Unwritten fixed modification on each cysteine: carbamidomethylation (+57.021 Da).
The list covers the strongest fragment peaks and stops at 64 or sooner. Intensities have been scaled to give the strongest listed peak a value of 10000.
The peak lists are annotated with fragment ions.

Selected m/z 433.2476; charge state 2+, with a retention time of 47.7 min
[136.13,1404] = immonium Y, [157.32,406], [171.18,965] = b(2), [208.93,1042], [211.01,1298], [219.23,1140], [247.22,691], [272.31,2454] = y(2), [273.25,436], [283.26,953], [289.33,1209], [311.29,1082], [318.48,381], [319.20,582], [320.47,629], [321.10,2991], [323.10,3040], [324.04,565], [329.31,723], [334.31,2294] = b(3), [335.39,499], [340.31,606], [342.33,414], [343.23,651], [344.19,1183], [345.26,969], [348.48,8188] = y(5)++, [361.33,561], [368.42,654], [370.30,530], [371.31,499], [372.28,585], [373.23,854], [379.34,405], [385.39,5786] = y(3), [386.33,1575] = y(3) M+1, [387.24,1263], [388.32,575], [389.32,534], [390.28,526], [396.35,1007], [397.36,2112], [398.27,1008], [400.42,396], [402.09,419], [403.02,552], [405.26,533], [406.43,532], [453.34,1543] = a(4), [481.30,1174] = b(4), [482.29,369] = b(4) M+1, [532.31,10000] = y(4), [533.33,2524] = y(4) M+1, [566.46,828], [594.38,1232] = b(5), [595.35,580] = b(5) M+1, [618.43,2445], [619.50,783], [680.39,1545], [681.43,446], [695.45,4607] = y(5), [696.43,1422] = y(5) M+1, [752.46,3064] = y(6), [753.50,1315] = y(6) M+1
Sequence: LGYFLPR 99%
Modified residues: none | Chemical formula: C43H64N10O9 | Precursor mass error: -5.9 ppm | Intensity explained: 55% | Cleavages seen: 5 of 6 | Protein: Sulfate transporter CysZ (cysZ, Q88PR3) | Position in protein: 140-146 | Observed mass: 864.481 Da | Residues the ladder does not order: P6-R7

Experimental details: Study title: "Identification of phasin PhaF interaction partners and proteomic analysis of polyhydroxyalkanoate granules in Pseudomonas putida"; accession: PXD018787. The specimen is from Pseudomonas putida KT2440. Sample conditions: strain: KT2440; material: PHA granules; medium: M63 nitrogen-limited minimal medium with 15 mM sodium octanoate; time: 24 hours; extract: sucrose gradient granule isolation. The digesting enzyme was trypsin. The spectra come from LTQ Orbitrap Velos, and fragmentation was by CID. The fragment scans are low resolution (about ±0.5 m/z).